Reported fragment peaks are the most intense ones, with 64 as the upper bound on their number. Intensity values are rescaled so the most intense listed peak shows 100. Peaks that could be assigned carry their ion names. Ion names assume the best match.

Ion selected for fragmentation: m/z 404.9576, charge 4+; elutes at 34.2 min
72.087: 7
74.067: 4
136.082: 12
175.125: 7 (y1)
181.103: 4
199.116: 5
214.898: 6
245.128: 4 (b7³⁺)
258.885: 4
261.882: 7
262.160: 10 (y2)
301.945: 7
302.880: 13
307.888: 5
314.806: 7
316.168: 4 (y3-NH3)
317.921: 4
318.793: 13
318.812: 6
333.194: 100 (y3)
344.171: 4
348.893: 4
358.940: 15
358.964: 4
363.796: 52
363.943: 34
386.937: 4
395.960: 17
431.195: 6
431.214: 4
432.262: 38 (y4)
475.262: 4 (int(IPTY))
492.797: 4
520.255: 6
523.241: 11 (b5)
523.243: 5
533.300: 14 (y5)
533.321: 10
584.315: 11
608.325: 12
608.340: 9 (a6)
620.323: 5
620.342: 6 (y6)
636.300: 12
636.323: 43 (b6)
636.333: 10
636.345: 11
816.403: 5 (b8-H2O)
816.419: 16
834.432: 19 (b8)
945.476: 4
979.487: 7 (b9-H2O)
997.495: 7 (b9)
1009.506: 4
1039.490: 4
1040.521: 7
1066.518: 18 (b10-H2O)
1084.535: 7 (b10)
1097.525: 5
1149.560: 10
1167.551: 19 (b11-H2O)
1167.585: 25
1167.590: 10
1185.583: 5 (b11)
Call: GRDHGIPTYSTVASR
Confidence: confident, 99%
Mods: none
Error: -3.3 ppm
Share of listed intensity explained: 45%
Cleavages seen: 10 of 14
Protein match: Peroxidase (Pxd_6, A0A6A4WS95)
Position in protein: 620-634
Observed mass: 1615.801 Da

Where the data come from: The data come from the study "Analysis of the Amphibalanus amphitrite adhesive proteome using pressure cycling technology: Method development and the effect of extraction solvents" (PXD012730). organism=Amphibalanus amphitrite. Sample details: material: adhesive (gummy glue). Peptides were produced with trypsin as the protease. Measurements were performed with TripleTOF 5600 as the instrument.